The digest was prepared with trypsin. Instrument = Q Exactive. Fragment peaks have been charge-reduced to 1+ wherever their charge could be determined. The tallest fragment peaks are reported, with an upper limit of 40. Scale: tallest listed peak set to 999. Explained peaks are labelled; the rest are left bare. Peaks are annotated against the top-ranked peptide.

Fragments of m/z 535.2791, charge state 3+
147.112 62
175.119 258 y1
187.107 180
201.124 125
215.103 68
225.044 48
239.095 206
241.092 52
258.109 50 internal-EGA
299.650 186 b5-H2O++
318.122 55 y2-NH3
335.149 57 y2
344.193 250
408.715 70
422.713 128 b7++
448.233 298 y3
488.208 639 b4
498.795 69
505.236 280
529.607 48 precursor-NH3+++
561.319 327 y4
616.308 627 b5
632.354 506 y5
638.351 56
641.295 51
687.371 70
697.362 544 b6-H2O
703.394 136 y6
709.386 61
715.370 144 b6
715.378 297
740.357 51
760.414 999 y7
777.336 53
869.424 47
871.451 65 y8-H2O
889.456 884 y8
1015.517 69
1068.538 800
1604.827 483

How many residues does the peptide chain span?
Residue count: 14.

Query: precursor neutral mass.
Computed: 1602.815 Da. Method: (m/z − 1.00728) × 3.

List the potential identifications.
RESDKVEGAALLC[+57.0215]R [0.99]

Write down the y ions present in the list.
y1, y2, y3, y4, y5, y6, y7 and y8.

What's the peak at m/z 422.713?
m/z 422.713: b7++, the first 7 residues (RESDKVE), charge 2+.

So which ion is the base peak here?
The signal at m/z 760.414 corresponds to y7, namely the last 7 residues (GAALLCR), charge 1+.